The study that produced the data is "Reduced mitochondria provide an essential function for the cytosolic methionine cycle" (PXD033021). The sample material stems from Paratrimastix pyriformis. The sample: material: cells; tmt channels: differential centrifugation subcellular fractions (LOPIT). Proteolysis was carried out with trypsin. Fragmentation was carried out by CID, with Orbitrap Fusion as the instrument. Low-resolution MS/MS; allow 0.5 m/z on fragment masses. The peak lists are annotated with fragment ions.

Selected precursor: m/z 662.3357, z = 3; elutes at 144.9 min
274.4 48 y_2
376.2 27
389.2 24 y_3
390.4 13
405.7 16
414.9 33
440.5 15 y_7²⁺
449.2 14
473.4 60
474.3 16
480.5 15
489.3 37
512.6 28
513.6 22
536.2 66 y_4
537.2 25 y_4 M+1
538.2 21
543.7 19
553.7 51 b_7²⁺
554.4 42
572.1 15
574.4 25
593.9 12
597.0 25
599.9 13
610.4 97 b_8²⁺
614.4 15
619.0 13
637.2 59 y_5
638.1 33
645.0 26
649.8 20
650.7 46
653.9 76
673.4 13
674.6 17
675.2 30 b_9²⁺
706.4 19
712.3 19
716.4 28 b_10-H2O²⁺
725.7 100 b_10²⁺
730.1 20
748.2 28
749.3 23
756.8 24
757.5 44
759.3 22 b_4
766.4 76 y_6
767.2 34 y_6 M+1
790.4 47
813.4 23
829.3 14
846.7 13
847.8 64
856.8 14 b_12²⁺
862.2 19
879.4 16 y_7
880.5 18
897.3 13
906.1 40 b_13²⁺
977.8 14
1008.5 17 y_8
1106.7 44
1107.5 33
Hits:
- (+229.16)-LWETSMELETFDVR (0.99)
Modifications: a TMT 6/10/11-plex tag on the N-terminus
Precursor error: +1.9 ppm
Intensity explained: 39%
Bonds covered: 9 of 13
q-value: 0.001
Source protein: DNA double-strand break repair Rad50 ATPase (PAPYR_5885, A0ABQ8UKV2)
Taxon: Paratrimastix pyriformis